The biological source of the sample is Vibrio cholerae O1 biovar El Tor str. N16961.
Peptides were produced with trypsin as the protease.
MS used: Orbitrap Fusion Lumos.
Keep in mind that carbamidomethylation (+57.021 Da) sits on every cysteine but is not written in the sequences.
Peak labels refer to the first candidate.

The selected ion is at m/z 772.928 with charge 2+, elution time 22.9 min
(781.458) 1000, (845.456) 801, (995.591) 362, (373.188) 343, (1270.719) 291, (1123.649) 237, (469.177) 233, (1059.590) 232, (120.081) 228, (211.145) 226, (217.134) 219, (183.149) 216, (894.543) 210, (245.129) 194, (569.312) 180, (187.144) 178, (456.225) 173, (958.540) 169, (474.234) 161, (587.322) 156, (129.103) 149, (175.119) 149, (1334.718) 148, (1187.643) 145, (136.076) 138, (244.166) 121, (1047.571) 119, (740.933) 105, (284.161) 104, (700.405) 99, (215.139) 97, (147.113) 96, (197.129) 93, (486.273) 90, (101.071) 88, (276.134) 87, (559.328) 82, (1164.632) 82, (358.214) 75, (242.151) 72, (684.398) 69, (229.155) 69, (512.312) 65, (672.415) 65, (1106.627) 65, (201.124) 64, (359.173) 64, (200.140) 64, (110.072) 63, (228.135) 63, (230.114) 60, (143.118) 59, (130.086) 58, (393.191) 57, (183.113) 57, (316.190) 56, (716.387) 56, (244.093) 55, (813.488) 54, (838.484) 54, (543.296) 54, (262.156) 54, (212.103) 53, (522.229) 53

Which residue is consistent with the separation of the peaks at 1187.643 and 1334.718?
Gap 147.075: phenylalanine (F), residue mass 147.068.

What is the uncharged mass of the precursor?
Neutral mass: 1543.841 Da; formula: (m/z − 1.00728) × 2.

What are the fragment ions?
175.119 y1; 393.191 y3; 522.229 y4; 845.456 y7; 958.540 y8; 1059.590 y9; 1187.643 y10; 1334.718 y11; 716.387 y12^2; 211.145 b2; 358.214 b3; 486.273 b4; 587.322 b5; 700.405 b6; 781.458 y7-64; 894.543 y8-64; 995.591 y9-64; 1123.649 y10-64; 1270.719 y11-64; 569.312 b5-18; 183.149 a2; 559.328 a5; 740.933 precursor-64^2; 373.188 int PFQ; 474.234 int PFQT; 101.071 immonium Q; 120.081 immonium F

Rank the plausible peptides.
IPFQTLPLIEAM(ox)R, almost certain

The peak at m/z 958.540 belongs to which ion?
For m/z 958.540, the assignment is y8: the last 8 residues (LPLIEAMR), charge 1+.

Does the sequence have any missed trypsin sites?
The peptide contains none.